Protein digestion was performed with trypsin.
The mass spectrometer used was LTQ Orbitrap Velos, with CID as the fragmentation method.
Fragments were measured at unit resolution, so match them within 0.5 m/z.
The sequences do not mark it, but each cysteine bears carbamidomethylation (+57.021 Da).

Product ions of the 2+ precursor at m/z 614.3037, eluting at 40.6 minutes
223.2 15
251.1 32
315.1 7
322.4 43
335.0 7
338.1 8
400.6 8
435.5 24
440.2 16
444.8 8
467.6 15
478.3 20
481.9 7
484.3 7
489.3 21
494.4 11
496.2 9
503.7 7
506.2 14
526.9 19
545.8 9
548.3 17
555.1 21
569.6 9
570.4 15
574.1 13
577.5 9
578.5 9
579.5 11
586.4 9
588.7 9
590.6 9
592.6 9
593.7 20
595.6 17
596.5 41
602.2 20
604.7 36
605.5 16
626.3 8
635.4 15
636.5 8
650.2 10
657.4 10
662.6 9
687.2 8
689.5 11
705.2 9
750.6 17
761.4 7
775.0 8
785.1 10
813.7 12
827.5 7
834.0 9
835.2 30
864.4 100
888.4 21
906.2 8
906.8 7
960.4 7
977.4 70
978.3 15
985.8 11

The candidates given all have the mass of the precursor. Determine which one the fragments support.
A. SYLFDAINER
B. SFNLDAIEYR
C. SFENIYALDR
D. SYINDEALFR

Option D.

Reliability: 99%
Assigned peaks:
y2: 322.4
y3: 435.5
y5: 635.4
y6: 750.6
y7: 864.4
y8: 977.4
b2: 251.1
b4: 478.3
y8-NH3: 960.4
a2: 223.2
y4-NH3 or y8^2: 489.3
y5 M+1: 636.5
y8 M+1: 978.3